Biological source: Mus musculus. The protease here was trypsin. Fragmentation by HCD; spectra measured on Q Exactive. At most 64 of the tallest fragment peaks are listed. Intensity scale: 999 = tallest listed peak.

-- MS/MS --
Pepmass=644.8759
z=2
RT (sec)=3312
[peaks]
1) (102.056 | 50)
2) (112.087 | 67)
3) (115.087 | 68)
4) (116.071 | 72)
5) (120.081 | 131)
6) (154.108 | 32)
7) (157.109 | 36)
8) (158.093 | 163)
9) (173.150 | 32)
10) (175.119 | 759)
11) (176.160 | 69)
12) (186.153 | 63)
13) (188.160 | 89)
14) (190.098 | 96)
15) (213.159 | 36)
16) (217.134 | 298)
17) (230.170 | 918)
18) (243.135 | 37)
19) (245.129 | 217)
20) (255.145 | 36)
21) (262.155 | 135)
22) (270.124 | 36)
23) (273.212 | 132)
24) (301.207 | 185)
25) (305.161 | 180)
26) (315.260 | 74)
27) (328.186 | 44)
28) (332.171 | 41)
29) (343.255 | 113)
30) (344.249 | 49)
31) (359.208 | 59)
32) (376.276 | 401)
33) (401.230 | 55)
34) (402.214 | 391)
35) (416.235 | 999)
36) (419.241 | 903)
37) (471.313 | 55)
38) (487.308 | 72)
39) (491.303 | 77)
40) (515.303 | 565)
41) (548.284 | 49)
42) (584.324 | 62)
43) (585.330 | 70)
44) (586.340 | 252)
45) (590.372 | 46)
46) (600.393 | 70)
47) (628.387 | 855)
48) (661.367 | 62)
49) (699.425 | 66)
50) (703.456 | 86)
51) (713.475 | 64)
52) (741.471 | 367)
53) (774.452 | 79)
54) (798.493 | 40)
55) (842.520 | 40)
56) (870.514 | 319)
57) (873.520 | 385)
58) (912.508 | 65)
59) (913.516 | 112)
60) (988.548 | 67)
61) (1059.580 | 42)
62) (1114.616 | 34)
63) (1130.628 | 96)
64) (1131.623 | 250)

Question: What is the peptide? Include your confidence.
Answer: [TMT6plex]-ADVLLEPFR (prob. 99%)

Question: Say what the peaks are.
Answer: imm. E (102.056), imm. R-NH3 (112.087), imm. F (120.081), y1-H2O (157.109), y1-NH3 (158.093), y1 (175.119), internal VL (213.159), internal PF-CO (217.134), tag ion (230.170), internal LE (243.135), internal PF (245.129), a1 (273.212), b1 (301.207), y2-NH3 (305.161), internal DVL (328.186), y3-H2O (401.230), y3-NH3 (402.214), b2 (416.235), y3 (419.241), a3 (487.308), b3 (515.303), y4 (548.284), a4 (600.393), b4 (628.387), y5 (661.367), a5 (713.475), b5 (741.471), y6 (774.452), a6 (842.520), b6 (870.514), y7 (873.520), y8 (988.548)
Another precursor seems to contribute: [TMT6plex]-LQDLVDK[TMT6plex] [z=2] - y1 (376.276), b2 (471.313), y2 (491.303), b3 (586.340), y3 (590.372), b4 (699.425), y4 (703.456), b5 (798.493), b6 (913.516)